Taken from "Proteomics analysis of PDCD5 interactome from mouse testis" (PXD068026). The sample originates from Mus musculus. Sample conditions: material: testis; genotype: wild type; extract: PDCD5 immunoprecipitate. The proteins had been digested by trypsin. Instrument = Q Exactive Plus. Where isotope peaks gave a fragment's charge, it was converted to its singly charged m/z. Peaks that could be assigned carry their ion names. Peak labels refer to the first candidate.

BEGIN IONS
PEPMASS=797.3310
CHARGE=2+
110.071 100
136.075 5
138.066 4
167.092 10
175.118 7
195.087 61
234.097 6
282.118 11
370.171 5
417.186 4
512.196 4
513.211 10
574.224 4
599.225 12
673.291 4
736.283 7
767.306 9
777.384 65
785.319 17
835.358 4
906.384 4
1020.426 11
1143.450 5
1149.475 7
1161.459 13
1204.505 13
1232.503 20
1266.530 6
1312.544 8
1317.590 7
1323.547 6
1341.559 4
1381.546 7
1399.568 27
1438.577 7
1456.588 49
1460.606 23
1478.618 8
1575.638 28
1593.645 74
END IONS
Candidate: unidentified
Measured neutral mass: 1592.647 Da